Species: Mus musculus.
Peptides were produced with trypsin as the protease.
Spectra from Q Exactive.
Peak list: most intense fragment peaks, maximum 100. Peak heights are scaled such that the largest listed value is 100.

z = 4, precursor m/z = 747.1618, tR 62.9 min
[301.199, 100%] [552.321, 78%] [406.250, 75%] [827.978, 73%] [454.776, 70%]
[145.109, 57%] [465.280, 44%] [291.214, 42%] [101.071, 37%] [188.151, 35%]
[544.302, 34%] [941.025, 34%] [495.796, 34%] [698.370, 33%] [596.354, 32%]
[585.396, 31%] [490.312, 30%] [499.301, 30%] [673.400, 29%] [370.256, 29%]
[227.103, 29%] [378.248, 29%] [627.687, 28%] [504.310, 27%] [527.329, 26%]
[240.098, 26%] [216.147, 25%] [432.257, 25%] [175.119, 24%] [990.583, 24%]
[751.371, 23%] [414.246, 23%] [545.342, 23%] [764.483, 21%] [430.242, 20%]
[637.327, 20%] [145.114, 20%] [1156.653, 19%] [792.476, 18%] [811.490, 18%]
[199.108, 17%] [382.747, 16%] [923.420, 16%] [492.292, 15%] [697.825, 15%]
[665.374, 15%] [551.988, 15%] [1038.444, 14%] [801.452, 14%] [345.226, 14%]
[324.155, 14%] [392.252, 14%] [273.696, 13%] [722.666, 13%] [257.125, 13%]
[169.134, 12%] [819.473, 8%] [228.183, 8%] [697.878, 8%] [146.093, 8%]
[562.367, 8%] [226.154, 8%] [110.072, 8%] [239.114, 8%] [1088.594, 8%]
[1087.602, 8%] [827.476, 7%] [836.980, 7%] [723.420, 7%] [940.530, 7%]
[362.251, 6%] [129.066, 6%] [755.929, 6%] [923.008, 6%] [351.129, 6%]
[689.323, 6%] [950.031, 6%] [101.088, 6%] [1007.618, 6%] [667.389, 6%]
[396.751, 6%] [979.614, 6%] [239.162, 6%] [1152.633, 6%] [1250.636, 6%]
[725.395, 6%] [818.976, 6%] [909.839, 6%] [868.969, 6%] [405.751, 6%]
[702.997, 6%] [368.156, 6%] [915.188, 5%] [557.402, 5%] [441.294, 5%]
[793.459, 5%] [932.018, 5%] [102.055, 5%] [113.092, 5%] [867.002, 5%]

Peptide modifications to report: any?
Yes, it is modified: an iTRAQ 4-plex tag on the N-terminus, an iTRAQ 4-plex tag on K3, an iTRAQ 4-plex tag on K11, phosphorylation on S14, an iTRAQ 4-plex tag on K17 and an iTRAQ 4-plex tag on K20.

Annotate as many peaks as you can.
[(291.21, "y1"), (378.25, "y2"), (492.29, "y3"), (764.48, "y4"), (382.75, "y4(2+)"), (990.58, "y6"), (495.80, "y6(2+)"), (216.15, "b1"), (585.40, "b3"), (811.49, "b5"), (406.25, "b5(2+)"), (454.78, "b6(2+)"), (1007.62, "b7"), (504.31, "b7(2+)"), (698.37, "b15(3+)"), (1156.65, "y8-98"), (827.98, "y11-98(2+)"), (941.03, "y13-98(2+)"), (188.15, "a1"), (557.40, "a3"), (979.61, "a7"), (722.67, "precursor-98(4+)"), (324.16, "internal PEP"), (499.30, "internal K[iTRAQ4plex]PE"), (596.35, "internal PK[iTRAQ4plex]PE"), (725.40, "internal PEPK[iTRAQ4plex]E"), (792.48, "internal PK[iTRAQ4plex]PEPV"), (102.06, "imm E"), (145.11, "whole tag")]

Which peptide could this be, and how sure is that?
[iTRAQ4plex]-APK[iTRAQ4plex]PEPVPEPK[iTRAQ4plex]EPS[Phospho]PEK[iTRAQ4plex]NSK[iTRAQ4plex]
How sure: 0.99

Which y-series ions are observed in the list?
y1, y2, y3, y4 and y6.

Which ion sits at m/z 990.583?
At m/z 990.583 the ion is y6, which denotes the last 6 residues (PEKNSK), charge 1+.

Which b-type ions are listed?
b1, b3, b5, b6, b7 and b15.